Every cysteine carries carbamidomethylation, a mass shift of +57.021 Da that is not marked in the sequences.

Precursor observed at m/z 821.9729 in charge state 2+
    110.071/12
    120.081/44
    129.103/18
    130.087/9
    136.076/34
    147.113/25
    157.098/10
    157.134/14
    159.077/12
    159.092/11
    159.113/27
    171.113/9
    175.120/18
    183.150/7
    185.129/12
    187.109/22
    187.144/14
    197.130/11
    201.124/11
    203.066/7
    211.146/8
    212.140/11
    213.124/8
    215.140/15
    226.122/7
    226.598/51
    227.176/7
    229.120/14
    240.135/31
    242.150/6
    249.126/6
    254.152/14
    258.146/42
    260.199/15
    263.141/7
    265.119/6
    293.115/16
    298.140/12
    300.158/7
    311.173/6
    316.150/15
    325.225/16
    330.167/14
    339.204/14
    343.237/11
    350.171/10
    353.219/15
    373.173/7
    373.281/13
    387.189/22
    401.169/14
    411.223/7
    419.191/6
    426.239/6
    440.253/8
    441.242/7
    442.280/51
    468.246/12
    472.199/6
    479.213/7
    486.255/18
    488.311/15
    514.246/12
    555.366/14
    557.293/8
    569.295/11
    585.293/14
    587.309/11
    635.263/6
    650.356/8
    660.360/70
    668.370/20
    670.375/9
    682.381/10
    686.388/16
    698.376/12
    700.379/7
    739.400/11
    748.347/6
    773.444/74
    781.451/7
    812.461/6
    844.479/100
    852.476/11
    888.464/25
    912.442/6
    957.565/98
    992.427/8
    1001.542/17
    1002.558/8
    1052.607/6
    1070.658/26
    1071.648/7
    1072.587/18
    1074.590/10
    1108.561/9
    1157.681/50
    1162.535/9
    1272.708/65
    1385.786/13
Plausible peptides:
1. VGTLDSLLALGDDLLK 99%
Modifications: none; Chemical formula: C73H127N17O25; Bonds covered: 13 of 15; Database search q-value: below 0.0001; Source protein: V-type proton ATPase subunit C (VHA-C, Q9SDS7); Protein positions: 46-61; Observed mass: 1641.931 Da
Peak identities: {"y1": 147.113, "y2": 260.199, "y3": 373.281, "y4": 488.311, "y6": 660.360, "y7": 773.444, "y8": 844.479, "y9": 957.565, "y10": 1070.658, "y11": 1157.681, "y12": 1272.708, "y13": 1385.786, "b2": 157.098, "b3": 258.146, "b5": 486.255, "y1-NH3": 130.087, "b3-H2O": 240.135, "b4-H2O": 353.219, "b5-H2O": 468.246, "b7-H2O": 668.370, "b8-H2O": 781.451, "b9-H2O": 852.476, "a2": 129.103, "LA-CO internal": 157.134, "GT internal": 159.077, "LG internal": 171.113, "LA internal": 185.129, "TL-CO internal": 187.144, "TL-H2O internal": 197.130, "SL internal": 201.124, "DS internal": 203.066, "TL internal": 215.140, "LL internal": 227.176, "LD internal": 229.120, "ALG internal": 242.150, "LDS-H2O internal": 298.140, "LDS internal": 316.150, "TLD internal": 330.167, "GTLD internal": 387.189, "LGDD internal": 401.169}

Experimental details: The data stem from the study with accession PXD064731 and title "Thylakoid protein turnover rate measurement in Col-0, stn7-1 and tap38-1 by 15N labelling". Origin (species): Arabidopsis thaliana. Sample conditions: strain: Col-0; genotype: wild type; treatment: 15N metabolic labelling. The digestion used trypsin. MS instrument: Orbitrap Exploris 240 | fragmentation: HCD.